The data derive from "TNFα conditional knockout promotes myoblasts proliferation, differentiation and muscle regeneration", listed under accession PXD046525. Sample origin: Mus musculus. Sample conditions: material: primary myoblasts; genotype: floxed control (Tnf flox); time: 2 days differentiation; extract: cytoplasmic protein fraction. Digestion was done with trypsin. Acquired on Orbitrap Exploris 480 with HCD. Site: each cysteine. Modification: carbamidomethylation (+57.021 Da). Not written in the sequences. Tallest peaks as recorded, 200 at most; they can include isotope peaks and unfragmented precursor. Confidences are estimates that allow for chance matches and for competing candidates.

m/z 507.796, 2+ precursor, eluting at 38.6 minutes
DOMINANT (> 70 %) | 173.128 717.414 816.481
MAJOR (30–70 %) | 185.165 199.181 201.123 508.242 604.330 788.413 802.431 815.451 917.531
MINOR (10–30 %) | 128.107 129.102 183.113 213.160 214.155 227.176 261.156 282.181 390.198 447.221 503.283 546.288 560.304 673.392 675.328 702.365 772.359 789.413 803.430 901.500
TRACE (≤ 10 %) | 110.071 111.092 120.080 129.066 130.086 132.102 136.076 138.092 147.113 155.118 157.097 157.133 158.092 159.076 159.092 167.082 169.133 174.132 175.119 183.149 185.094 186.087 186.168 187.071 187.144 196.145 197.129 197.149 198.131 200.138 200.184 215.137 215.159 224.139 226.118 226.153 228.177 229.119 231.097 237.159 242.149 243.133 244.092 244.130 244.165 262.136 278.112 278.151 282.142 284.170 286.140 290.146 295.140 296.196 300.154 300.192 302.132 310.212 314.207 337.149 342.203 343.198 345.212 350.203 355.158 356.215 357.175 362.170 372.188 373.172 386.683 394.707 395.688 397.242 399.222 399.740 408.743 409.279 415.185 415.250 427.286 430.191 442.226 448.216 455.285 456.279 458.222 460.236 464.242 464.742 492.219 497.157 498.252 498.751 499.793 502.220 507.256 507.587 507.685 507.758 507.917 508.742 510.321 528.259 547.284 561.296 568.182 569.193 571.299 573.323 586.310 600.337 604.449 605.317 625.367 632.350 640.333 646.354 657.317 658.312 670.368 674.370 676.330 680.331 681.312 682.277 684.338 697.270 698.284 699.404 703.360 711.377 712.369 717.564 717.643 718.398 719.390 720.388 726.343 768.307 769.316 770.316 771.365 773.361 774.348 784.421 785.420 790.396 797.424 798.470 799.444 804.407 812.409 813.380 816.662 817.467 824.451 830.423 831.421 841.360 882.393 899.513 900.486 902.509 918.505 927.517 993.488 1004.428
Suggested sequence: LVELIGENK
Conf.: confident, 99%
Modifications: none; Chemical formula: C45H79N11O15; Calculated monoisotopic mass: 1013.5757 Da; Intensity explained: 21%
Interpreted peaks: y1 = 147.113; y2 = 261.156; y3 = 390.198; y4 = 447.221; y5 = 560.304; y6 = 673.392; y7 = 802.431; y8 = 901.500; b2 = 213.160; b3 = 342.203; b4 = 455.285; y1-H2O = 129.102; y1-NH3 = 130.086; y2-NH3 = 244.130; y3-H2O = 372.188; y3-NH3 = 373.172; y4-NH3 = 430.191; y7-H2O = 784.421; a2 = 185.165; a3 = 314.207; internal-IGE = 300.154; internal-ELI = 356.215; a2 13C = 186.168; y7-H2O 13C = 785.420; y7 13C = 803.430; y8 13C = 902.509